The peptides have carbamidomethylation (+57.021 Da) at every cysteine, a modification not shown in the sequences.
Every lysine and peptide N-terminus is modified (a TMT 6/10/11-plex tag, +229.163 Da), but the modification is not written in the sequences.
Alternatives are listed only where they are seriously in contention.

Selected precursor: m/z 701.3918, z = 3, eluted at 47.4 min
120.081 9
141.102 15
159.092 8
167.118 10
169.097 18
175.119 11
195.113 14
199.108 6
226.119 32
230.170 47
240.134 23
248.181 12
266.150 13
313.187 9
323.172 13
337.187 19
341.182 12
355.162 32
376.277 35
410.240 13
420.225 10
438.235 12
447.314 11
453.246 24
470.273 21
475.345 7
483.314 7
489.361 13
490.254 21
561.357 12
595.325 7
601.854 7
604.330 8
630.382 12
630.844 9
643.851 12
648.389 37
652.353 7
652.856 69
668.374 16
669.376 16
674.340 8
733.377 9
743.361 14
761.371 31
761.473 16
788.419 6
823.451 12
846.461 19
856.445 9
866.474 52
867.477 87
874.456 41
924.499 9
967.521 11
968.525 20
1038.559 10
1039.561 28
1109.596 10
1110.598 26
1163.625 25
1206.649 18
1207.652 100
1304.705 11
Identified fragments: 376.277 = y1, 447.314 = y2, 561.357 = y3, 648.389 = y4, 761.473 = y5, 490.254 = b2, 674.340 = b4, 761.371 = b5, 874.456 = b6, 630.382 = y4-H2O, 743.361 = b5-H2O, 856.445 = b6-H2O, 733.377 = a5, 846.461 = a6, 230.170 = tag ion
Shortlist: {"MEPSSLPQEIISNAK": 0.99}
Mods: only the fixed ones; Precursor mass error: +1.9 ppm; Bond coverage: 9 of 14; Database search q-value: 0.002; Source protein: Voltage-dependent R-type calcium channel subunit alpha-1E (Cacna1e, Q07652); Protein positions: 1854-1868; Species: Rattus norvegicus; Precursor neutral mass: 2101.154 Da; Order taken from the database: M1-E2, P3-S4, P7-I10

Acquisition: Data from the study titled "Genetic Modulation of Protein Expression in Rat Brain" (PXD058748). Species of origin: Rattus norvegicus. The sample: material: whole brain. Digestion: trypsin. Instrument: Orbitrap Fusion, HCD.